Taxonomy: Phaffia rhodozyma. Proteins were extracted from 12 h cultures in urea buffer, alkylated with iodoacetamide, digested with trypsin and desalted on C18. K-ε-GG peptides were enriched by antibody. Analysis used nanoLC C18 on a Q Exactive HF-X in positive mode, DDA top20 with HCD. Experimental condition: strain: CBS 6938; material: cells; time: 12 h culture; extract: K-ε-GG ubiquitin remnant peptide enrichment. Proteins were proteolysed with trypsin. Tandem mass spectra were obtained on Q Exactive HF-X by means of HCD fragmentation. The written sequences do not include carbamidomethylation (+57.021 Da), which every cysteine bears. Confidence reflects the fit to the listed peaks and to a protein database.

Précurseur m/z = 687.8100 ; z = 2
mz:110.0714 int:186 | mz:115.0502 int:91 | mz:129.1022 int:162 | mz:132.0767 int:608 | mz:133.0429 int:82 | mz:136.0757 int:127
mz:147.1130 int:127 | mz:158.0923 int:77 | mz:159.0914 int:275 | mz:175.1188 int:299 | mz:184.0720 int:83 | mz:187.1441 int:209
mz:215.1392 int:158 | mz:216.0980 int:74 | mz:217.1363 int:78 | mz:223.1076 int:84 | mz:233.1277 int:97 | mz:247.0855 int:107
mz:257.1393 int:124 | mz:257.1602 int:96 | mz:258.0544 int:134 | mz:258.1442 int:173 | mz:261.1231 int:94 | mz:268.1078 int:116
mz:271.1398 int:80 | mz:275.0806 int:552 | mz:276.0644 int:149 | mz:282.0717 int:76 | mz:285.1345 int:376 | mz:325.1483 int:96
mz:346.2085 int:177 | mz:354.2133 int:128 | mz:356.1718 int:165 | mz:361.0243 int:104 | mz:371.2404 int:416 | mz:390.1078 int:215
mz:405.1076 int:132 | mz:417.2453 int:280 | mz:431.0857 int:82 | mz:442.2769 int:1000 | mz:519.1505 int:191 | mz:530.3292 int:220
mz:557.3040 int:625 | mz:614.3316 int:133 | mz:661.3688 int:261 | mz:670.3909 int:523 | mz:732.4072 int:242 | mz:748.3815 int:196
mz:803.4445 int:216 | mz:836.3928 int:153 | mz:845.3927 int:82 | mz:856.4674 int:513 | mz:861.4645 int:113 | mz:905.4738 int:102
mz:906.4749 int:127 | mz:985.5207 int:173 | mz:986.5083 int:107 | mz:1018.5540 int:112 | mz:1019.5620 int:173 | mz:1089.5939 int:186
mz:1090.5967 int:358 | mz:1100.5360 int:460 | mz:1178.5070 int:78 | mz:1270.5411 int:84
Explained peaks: 175.1188: y1, 371.2404: y3, 442.2769: y4, 557.3040: y5, 670.3909: y6, 856.4674: y7, 1100.5360: y9, 275.0806: b2, 390.1078: b3, 519.1505: b4, 158.0923: y1-NH3, 257.1602: y2-NH3, 354.2133: y3-NH3, 258.0544: b2-NH3, 247.0855: a2, 276.0644: int. CD, 405.1076: int. CDE, 133.0429: imm(C(cam)), 159.0914: imm(W)
Peptide: NCDEWLDAPVR
Match confidence: near certain
PTMs: only the fixed ones | Elemental formula: C58H87N17O20S | Precursor error: +1.5 ppm | Species: Phaffia rhodozyma | Order taken from the database: N1-C2, P9-V10